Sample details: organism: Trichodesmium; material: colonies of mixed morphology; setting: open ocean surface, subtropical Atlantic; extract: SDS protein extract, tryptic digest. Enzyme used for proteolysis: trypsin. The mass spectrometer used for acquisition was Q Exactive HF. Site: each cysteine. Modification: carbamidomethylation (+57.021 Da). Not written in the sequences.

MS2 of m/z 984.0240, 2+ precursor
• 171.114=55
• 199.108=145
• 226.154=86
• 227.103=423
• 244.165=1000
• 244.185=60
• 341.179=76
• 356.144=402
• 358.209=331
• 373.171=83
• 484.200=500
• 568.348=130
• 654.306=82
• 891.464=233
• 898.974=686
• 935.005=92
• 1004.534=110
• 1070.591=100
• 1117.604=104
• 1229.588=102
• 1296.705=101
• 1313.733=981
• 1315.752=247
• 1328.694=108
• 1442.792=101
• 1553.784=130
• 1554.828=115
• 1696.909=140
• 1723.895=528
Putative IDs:
1) VAPEEQPVLLTEAPLNPK with a sodium ion in place of a proton (+21.982 Da) (unlocalised)	very likely
Explained peaks: y2 at 244.165, y12 at 1313.733, y16²⁺ at 898.974, b16 at 1723.895, internal PE at 227.103, internal PEE at 356.144, y3 at 358.209, y8 at 891.464, internal PE-CO at 199.108, y5 at 568.348, y9 at 1004.534, b12 at 1328.694, y10 at 1117.604, y12-NH3 at 1296.705, y2-H2O at 226.154, b6 at 654.306, y3-NH3 at 341.179, b2 at 171.114